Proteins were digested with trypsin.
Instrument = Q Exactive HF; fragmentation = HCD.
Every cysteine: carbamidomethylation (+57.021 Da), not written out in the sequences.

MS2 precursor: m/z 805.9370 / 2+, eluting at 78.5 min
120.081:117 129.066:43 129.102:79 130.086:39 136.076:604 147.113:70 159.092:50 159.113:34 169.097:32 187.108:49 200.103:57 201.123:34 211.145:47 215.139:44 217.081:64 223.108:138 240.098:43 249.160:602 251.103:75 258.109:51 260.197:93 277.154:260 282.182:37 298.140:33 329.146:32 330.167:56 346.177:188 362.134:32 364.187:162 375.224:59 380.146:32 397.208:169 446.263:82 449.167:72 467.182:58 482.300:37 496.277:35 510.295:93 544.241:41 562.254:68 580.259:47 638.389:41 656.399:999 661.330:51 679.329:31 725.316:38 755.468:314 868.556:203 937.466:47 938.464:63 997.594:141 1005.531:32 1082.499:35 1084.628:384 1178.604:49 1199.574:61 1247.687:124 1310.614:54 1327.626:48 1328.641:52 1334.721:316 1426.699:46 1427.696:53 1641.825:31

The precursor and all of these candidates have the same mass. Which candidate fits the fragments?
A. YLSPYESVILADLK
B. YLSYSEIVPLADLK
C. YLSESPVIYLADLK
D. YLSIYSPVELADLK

B = YLSYSEIVPLADLK. Matched ions (b and y): 8 for A, 13 for B, 9 for C and 8 for D.

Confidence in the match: 99%
Identified fragments: 129.102 y1-H2O, 130.086 y1-NH3, 136.076 imm Y, 147.113 y1, 201.123 int LS, 211.145 int PL, 217.081 int SE, 223.108 int SY-CO, 249.160 a2, 251.103 int SY, 260.197 y2, 277.154 b2, 282.182 int PLA, 330.167 int SEI, 346.177 b3-H2O, 362.134 int YSE-H2O, 364.187 b3, 375.224 y3, 380.146 int YSE, 397.208 int PLAD, 446.263 y4, 510.295 int PLADL, 638.389 y6-H2O, 656.399 y6, 725.316 b6-H2O, 755.468 y7, 868.556 y8, 937.466 b8-H2O, 997.594 y9, 1084.628 y10, 1247.687 y11, 1334.721 y12